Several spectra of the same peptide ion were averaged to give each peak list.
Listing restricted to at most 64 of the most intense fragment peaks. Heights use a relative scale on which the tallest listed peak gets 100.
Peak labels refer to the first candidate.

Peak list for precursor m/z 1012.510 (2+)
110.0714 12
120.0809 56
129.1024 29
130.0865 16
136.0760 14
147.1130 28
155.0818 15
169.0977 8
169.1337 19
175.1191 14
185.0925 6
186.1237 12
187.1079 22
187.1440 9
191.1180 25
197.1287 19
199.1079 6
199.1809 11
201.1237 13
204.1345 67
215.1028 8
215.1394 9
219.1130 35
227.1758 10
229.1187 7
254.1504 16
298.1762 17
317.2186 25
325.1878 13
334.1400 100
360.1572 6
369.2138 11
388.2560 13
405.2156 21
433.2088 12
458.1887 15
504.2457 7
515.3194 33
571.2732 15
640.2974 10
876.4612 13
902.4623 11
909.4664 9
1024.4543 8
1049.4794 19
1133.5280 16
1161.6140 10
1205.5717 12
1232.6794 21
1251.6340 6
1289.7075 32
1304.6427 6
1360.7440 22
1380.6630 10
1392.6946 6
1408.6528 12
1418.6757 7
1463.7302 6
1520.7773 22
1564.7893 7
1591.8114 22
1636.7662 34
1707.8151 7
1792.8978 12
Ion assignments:
m/z 334.14: b3
m/z 204.13: y2
m/z 120.08: imm. F
m/z 219.11: b2
m/z 1636.77: b16
m/z 1289.71: y13
m/z 129.10: y1-H2O
m/z 147.11: y1
m/z 191.12: a2
m/z 317.22: y3
m/z 1520.78: y15
m/z 187.11: y2-NH3
m/z 1591.81: y16
m/z 1360.74: y14
m/z 1232.68: y12
m/z 405.22: a4
m/z 130.09: y1-NH3
m/z 155.08: int. GP
m/z 388.26: y4
m/z 201.12: int. LD-CO
m/z 1408.65: b14
m/z 186.12: y2-H2O
m/z 433.21: b4
m/z 199.18: int. LL-CO
m/z 227.18: int. LL
m/z 1380.66: a14
m/z 909.47: y9
m/z 215.10: int. DV
m/z 229.12: int. LD
m/z 504.25: b5
m/z 1707.82: b17
Call: FADVAC(cam)AGPLLAAELDALGK plus a sodium ion in place of a proton (+21.982 Da), site not determined [99%]

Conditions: Organism of origin: Escherichia coli. Note that fragmentation was by HCD.